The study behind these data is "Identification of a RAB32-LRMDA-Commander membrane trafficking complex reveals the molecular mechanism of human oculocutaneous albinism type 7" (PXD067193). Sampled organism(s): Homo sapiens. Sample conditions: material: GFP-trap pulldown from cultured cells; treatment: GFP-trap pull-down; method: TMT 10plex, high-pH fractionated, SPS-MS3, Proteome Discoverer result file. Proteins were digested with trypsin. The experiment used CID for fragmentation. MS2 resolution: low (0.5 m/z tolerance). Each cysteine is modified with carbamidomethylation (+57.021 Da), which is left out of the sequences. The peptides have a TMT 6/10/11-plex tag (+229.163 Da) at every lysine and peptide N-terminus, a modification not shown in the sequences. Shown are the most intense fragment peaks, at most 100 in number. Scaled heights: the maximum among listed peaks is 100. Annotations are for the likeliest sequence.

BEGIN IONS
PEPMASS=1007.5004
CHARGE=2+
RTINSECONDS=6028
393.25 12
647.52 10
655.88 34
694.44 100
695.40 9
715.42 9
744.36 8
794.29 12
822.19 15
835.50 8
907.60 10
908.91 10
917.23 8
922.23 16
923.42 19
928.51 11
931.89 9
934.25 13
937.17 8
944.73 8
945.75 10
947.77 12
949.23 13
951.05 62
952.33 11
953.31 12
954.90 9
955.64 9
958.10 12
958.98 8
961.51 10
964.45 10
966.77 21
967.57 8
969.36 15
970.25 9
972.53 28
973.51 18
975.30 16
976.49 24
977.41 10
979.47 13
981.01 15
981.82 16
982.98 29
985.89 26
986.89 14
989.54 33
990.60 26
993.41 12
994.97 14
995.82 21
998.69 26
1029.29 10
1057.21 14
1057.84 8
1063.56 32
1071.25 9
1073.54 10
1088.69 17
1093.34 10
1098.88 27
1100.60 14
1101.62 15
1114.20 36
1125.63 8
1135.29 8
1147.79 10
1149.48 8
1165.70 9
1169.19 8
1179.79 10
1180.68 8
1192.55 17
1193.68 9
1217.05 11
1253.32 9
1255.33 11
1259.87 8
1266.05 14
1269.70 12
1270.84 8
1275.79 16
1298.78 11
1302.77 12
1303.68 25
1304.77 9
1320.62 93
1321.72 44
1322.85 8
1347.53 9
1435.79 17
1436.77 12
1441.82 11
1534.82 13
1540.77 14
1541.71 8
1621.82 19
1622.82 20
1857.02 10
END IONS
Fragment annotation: y7 = 835.50; y9 +NN = 1063.56; y10 +E = 1192.55; y11 +Q = 1320.62; y12 +D = 1435.79; y13 +V = 1534.82; y14 +S = 1621.82; b1 +Y = 393.25; b4 +SVD = 694.44; b11 = 1540.77; a6 = 923.42; precursor-H2O^2 = 998.69; b4 iso1 = 695.40; y10 iso1 = 1193.68; y11 iso1 = 1321.72; y12 iso1 = 1436.77; b11 iso1 = 1541.71; y14 iso1 = 1622.82
Suggested sequence: YSVDQENNMMVLVSR [almost certain, 99%]
Modifications: only the fixed ones
Elemental formula: C82[13C]4H141N22[15N]O28S2
Monoisotopic mass: 2012.9862 Da
Explained intensity: 29%
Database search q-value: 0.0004
Protein match: StAR-related lipid transfer protein 7, mitochondrial (STARD7, Q9NQZ5)
Position in protein: 234-248
Taxon: Homo sapiens
Neutral mass: 2012.986 Da
Residues whose order the peaks leave open: M9-V11, L12-R15